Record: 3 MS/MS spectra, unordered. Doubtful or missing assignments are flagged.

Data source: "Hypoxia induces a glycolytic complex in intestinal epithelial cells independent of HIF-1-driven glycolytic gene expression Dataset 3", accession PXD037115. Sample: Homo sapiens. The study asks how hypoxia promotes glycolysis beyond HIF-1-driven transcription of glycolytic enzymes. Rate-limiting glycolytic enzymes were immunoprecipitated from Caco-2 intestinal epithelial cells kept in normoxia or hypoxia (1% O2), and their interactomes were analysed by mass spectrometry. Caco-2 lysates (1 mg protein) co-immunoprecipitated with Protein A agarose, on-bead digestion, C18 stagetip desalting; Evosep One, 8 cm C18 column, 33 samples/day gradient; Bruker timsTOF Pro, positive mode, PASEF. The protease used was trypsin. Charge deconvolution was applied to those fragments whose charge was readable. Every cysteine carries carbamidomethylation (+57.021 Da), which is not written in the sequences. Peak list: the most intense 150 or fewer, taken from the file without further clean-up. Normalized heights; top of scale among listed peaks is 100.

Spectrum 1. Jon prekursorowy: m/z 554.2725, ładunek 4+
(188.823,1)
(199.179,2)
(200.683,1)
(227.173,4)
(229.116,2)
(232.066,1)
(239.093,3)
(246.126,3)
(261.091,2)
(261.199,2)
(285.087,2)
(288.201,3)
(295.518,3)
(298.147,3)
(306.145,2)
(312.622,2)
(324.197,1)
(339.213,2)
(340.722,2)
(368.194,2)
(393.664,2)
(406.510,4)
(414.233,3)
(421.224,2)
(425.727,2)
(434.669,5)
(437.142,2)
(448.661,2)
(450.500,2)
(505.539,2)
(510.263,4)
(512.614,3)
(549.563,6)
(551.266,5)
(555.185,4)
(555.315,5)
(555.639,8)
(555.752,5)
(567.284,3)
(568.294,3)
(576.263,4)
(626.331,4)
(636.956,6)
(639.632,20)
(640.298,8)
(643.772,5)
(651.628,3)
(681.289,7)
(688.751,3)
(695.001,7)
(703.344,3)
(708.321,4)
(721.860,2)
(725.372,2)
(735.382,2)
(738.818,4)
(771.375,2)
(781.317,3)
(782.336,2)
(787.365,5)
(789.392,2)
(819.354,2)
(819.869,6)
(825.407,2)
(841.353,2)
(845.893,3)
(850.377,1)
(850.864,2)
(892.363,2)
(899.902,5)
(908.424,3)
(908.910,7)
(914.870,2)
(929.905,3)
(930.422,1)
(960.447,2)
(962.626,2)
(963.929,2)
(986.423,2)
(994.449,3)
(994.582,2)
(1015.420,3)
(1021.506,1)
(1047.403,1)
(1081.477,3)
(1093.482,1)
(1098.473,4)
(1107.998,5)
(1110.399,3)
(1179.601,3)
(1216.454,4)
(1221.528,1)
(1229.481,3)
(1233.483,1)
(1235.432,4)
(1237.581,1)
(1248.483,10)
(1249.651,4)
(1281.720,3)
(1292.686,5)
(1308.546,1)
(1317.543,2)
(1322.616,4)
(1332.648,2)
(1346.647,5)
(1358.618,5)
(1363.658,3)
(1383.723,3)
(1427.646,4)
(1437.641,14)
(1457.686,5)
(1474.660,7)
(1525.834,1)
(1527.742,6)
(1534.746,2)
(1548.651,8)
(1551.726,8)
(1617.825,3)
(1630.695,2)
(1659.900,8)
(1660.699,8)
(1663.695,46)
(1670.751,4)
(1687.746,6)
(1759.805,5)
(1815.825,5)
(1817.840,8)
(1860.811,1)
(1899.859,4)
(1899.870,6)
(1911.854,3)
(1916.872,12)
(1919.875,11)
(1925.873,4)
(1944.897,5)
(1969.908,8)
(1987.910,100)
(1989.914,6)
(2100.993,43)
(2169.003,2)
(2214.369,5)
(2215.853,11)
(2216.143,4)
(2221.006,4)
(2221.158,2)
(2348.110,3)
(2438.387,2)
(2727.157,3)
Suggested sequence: ILATGANVILTTGGIDDMCLK + a calcium ion in place of two protons (+37.947 Da) (site open)
Confidence: 0.90
Fragment assignments: 1987.91 [y19], 2100.99 [y20], 1916.87 [y18], 1248.48 [y11], 1969.91 [y19-18], 1474.66 [y13], 681.29 [y12^2], 1815.83 [y17], 551.27 [y4], 787.37 [y14^2], 899.90 [y17-17^2], 1899.86 [y18-17], 227.17 [b2], 1670.75 [y15-17], 908.42 [y17^2], 994.45 [y19^2], 199.18 [a2]

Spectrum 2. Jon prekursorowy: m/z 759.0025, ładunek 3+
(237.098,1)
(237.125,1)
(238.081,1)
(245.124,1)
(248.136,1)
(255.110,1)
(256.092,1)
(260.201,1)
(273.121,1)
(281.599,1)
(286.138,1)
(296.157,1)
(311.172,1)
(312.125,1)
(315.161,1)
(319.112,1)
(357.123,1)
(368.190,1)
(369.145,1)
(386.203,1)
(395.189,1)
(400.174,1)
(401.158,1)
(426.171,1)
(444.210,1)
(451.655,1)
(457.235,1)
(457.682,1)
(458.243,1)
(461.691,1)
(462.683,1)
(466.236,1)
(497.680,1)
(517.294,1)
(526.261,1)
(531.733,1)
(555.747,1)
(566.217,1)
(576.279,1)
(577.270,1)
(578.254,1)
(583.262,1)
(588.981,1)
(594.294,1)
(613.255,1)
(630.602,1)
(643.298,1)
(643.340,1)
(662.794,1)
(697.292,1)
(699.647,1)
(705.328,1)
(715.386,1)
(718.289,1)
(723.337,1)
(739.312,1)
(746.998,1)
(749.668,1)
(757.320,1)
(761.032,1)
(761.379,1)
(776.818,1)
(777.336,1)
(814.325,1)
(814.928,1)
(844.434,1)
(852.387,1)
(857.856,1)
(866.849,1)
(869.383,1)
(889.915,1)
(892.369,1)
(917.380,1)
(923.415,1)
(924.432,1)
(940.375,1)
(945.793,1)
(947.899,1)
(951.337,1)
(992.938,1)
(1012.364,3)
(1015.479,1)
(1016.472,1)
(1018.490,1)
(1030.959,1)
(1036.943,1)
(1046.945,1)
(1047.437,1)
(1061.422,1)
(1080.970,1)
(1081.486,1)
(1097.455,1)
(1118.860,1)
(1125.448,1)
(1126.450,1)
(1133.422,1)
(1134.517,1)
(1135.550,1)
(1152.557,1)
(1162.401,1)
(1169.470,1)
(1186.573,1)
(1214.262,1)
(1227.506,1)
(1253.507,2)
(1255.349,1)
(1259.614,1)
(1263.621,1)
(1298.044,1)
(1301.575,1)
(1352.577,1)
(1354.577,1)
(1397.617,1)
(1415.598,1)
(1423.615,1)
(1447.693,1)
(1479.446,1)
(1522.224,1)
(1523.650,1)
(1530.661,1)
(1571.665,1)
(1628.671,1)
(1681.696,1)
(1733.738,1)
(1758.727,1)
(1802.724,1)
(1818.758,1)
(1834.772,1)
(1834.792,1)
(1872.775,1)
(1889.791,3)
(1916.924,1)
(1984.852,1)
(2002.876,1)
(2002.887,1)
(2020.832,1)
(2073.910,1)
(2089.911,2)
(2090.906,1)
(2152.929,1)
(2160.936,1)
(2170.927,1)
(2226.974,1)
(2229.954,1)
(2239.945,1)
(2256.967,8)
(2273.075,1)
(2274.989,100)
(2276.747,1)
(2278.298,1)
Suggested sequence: NASLASSNNDLQVAEEQYQR, carrying a calcium ion in place of two protons (+37.947 Da) at an undetermined site
Confidence: 0.40
Fragment assignments: 2274.99 [precursor], 1889.79 [y16], 1012.36 [b10], 1253.51 [b12], 2089.91 [y18], 2002.88 [y17], 2160.94 [y19], 1352.58 [b13], 1125.45 [b11], 1818.76 [y15], 1423.62 [b14], 2090.91 [y18 isotope], 852.39 [y6], 923.42 [y7], 723.34 [y5], 368.19 [b4-18], 594.29 [y4], 1872.78 [y16-17], 1080.97 [y19^2], 1984.85 [y17-18], 757.32 [y12-17^2], 705.33 [y5-18], 1097.46 [a11], 1036.94 [y18-17^2], 386.20 [b4], 466.24 [y3], 255.11 [b3-18], 992.94 [y17-18^2], 857.86 [y14-17^2], 577.27 [y4-17], 256.09 [b3-17], 1530.66 [y12], 273.12 [b3], 526.26 [b6-18], 1126.45 [b11 isotope], 1681.70 [b16], 245.12 [a3]

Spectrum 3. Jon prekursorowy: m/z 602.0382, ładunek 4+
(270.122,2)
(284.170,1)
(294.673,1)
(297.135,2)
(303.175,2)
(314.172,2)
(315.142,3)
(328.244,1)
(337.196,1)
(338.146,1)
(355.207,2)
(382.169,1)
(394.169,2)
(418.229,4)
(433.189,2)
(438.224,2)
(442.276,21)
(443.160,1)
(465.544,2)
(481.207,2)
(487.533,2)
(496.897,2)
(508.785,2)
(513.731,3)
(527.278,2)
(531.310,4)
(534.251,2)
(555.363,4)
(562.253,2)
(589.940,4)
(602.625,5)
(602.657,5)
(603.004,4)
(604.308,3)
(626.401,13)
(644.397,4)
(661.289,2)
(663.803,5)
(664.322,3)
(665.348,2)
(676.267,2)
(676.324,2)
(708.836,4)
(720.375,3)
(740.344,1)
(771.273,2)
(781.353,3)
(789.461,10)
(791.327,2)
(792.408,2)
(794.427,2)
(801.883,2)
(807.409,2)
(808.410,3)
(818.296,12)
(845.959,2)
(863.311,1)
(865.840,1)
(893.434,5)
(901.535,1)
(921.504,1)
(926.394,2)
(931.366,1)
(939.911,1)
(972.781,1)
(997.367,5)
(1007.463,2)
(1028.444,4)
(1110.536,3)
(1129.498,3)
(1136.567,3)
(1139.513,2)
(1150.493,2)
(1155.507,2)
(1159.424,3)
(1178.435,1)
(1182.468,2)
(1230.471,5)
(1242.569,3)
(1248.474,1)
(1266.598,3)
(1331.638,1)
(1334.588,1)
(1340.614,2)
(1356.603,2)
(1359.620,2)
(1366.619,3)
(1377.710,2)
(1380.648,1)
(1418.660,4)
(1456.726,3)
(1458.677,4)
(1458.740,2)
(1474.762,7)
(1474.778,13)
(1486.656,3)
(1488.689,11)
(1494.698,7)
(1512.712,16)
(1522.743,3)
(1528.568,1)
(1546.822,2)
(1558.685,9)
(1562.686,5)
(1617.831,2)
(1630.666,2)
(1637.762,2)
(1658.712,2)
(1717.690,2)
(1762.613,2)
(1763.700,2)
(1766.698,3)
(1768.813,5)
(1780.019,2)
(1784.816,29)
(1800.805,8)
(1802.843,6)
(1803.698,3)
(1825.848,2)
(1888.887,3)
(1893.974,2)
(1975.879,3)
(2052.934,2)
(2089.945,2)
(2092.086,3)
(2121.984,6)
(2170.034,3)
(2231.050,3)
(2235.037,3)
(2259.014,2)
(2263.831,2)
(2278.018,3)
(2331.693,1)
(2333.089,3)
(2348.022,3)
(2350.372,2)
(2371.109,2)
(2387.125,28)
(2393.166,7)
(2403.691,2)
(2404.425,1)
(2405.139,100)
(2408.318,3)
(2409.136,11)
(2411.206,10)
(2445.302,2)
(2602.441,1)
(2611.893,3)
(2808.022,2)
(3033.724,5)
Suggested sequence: AVEHLDDLPGALSELSDLHAHK with a calcium ion in place of two protons (+37.947 Da); the site is not settled
Confidence: 0.40
Fragment assignments: 2405.14 [precursor], 818.30 [b7], 1800.81 [b17], 1474.76 [y14], 2121.98 [b20], 1028.44 [b9], 2231.05 [a21], 2235.04 [y20], 1136.57 [y10], 720.38 [y6], 355.21 [y3], 794.43 [y15^2], 1377.71 [y13], 303.18 [y5^2], 807.41 [y7], 2259.01 [b21], 1356.60 [b13], 337.20 [y3-18], 284.17 [y2], 931.37 [b8]